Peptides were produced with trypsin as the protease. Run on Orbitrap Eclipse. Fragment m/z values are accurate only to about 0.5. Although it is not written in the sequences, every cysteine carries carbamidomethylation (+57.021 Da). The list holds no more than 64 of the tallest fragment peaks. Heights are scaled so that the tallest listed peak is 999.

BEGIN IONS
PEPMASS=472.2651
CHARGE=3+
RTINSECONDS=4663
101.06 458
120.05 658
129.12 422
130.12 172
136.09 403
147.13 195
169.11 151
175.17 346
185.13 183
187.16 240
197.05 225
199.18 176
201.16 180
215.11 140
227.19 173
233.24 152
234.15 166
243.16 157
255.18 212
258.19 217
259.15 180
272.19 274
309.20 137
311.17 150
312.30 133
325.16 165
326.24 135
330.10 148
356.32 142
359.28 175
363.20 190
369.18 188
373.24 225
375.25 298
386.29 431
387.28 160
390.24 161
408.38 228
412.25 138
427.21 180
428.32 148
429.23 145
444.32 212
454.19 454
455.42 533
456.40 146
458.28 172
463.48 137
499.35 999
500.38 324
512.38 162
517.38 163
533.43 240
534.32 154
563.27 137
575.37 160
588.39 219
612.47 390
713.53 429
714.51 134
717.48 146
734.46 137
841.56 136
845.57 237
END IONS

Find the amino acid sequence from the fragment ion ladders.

The precursor is at m/z 472.2651, its charge is 3+, and its neutral mass is 1413.773 Da.

Stepping through the y ions from the C-terminus, beginning from water plus a proton (19.018):
y1 175.17: +156.15 = R
y2 272.19: +97.02 = P
y3 386.29: +114.10 = N
y4 499.35: +113.06 = L/I
y5 612.47: +113.12 = L/I
y6 713.53: +101.06 = T
y7 841.56: +128.03 = K/Q
Whole peptide (MH+) minus the last y ion: 573.22 = residues not identified by this step

From the N-terminus, the b series, with one proton (1.007) as its origin:
b 129.12: +128.11 = a mass that would fit K/Q, or A + G
b 243.16: +114.04 = N
b 390.24: +147.08 = F

b 390.24 plus y 841.56 differs from the neutral mass plus two protons by 183.99 = a mass that would fit A + L/I, or P + S

Combined: (128.11 Da)NF(183.99 Da)(K/Q)TLLNPR. These steps give only the mass of each gap. Each L may be isoleucine.

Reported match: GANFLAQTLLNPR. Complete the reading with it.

The gap of 128.11 is GA, calculated 128.059.
The gap of 183.99 is LA, calculated 184.121.
Peptide mass: 1413.773 Da (calculated).

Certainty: 99%
Marked peaks:
mz,ion
101.06,a2+
120.05,Imm-F
129.12,b2+
175.17,y1+
243.16,b3+
255.18,y2-NH3+
272.19,y2+
373.24,b4-NH3+
386.29,y3+
387.28,y3+ M+1
390.24,b4+
499.35,y4+
500.38,y4+ M+1
612.47,y5+
713.53,y6+
714.51,y6+ M+1
841.56,y7+